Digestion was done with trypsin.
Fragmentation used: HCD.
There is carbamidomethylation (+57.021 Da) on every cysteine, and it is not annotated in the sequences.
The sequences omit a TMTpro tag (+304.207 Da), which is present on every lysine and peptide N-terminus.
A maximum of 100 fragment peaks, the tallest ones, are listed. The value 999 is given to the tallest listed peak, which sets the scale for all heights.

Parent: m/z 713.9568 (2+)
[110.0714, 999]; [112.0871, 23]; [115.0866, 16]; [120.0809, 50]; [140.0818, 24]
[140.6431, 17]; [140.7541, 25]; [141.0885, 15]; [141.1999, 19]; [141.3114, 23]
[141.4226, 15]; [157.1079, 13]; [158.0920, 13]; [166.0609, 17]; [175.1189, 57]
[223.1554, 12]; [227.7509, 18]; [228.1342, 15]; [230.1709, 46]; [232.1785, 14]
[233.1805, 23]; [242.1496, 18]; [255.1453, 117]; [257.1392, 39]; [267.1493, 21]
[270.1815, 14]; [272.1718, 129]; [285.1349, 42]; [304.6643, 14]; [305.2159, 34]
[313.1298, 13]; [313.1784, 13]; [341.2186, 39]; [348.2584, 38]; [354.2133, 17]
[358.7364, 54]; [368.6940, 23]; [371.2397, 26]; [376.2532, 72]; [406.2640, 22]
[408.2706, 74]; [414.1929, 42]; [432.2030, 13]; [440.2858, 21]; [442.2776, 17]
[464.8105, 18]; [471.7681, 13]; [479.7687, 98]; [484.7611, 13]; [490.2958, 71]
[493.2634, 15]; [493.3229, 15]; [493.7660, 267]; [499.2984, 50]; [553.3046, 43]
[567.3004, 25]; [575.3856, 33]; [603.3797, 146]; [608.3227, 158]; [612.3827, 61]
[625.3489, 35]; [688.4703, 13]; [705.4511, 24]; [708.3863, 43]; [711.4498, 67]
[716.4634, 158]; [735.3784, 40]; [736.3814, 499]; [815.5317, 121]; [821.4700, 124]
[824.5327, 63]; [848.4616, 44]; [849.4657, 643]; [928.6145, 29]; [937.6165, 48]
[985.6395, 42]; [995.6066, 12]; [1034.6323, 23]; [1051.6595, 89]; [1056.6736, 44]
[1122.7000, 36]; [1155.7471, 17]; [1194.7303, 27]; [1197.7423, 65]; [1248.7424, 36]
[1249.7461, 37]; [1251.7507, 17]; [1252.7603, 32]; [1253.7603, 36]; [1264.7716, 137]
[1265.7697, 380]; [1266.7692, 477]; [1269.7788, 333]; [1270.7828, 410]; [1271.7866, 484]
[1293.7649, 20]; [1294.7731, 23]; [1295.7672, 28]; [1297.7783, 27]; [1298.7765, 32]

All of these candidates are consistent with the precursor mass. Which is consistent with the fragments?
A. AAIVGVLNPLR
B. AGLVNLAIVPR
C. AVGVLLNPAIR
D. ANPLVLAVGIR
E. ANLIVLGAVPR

E - ANLIVLGAVPR. b and y ions matched in the spectrum: 9 for A, 7 for B, 3 for C, 5 for D and 19 for E.

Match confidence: almost certain
Labelled peaks:
mz,ion
112.0871,immonium R-NH3
157.1079,y_1-H2O
158.0920,y_1-NH3
175.1189,y_1
255.1453,y_2-NH3
272.1718,y_2
305.2159,whole tag
348.2584,a_1
354.2133,y_3-NH3
371.2397,y_3
376.2532,b_1
442.2776,y_4
490.2958,b_2
499.2984,y_5
575.3856,a_3
603.3797,b_3
612.3827,y_6
688.4703,a_4
711.4498,y_7
716.4634,b_4
815.5317,b_5
824.5327,y_8
928.6145,b_6
937.6165,y_9
985.6395,b_7
1034.6323,y_10-NH3
1051.6595,y_10
1056.6736,b_8
1155.7471,b_9